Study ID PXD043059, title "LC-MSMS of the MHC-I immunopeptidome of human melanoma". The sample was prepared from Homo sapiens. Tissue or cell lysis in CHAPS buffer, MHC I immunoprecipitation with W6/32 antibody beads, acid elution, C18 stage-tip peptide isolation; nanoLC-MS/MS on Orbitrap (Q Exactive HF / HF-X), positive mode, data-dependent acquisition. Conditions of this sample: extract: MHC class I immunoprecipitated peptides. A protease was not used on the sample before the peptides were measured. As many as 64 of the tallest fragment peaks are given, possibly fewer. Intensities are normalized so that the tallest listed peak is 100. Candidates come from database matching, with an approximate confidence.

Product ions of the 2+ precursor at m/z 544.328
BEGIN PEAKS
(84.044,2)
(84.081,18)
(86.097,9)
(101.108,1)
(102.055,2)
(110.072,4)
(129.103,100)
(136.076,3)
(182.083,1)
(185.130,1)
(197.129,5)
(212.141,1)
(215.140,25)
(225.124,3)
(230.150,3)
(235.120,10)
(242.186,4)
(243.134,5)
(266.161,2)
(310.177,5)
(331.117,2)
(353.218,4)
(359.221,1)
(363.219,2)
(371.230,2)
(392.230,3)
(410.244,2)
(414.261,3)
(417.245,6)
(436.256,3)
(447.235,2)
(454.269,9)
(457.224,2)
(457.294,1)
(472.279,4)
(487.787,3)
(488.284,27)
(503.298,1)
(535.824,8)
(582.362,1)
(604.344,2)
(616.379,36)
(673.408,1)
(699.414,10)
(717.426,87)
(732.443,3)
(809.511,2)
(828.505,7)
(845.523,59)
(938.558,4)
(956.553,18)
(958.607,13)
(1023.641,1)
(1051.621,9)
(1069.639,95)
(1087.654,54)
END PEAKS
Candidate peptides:
1) ELKTKAREL (99%)
PTMs: none
Molecular formula: C47H86N14O15
Matched intensity: 59%
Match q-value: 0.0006
Source protein: LINE-1 retrotransposable element ORF1 protein (L1RE1, Q9UN81)
Protein's organism: Homo sapiens
Matched peaks: 417.25 is y_3 +REL | 488.28 is y_4 +A | 616.38 is y_5 +K | 717.43 is y_6 +T | 359.22 is y_6^2+ | 845.52 is y_7 +K | 958.61 is y_8 +L | 243.13 is b_2 +EL | 371.23 is b_3 +K | 472.28 is b_4 +T | 414.26 is b_7^2+ +KAR | 956.55 is b_8 +E | 699.41 is y_6-H2O | 225.12 is b_2-H2O | 353.22 is b_3-H2O | 454.27 is b_4-H2O | 582.36 is b_5-H2O | 102.06 is a_1 | 215.14 is a_2 | 1087.65 is p | 212.14 is internal KT-H2O | 230.15 is internal KT | 242.19 is internal LK | 84.04 is imm E-H2O | 84.08 is imm K-NH3 | 86.10 is imm L/I | 101.11 is imm K